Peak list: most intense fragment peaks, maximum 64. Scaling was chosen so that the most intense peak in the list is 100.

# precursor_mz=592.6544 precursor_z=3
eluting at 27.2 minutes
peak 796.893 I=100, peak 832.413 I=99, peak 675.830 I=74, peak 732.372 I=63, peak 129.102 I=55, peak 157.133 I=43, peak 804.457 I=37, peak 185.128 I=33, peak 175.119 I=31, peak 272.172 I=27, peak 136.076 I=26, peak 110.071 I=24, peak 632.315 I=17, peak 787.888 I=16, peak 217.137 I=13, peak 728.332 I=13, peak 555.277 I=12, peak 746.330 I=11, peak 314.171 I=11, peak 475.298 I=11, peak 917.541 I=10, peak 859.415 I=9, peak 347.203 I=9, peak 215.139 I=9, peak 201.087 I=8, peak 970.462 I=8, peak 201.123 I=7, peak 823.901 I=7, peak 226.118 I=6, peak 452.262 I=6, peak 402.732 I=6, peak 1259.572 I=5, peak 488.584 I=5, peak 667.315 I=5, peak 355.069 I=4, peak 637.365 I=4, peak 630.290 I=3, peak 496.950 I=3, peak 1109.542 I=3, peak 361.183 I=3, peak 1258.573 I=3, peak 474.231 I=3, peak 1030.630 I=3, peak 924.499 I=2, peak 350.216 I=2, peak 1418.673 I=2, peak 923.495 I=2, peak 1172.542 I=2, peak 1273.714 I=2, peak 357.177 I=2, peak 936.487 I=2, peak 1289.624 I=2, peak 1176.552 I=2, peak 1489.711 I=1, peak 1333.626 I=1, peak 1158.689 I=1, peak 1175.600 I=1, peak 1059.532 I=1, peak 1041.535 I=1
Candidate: DATSKDQLISELKATR (very strong)
PTMs: none
Calculated mass: 1774.9425 Da
Mass error: -0.6 ppm
Bond coverage: 10 of 15
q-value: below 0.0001
Protein: Golgin subfamily A member 3 (GOLGA3, Q08378)
Location: 858-873
Measured neutral mass: 1774.941 Da
Peaks accounted for: 175.119 = y1, 347.203 = y3, 475.298 = y4, 804.457 = y7, 402.732 = y7++, 917.541 = y8, 1030.630 = y9, 1158.689 = y10, 1273.714 = y11, 637.365 = y11++, 496.950 = y13+++, 746.330 = b7, 859.415 = b8, 1059.532 = b10

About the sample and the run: Biological source: Homo sapiens. TurboID streptavidin pull-down gel bands; reduction, alkylation, in-gel trypsin digestion. The proteins underwent trypsin digestion. Fragmented using HCD.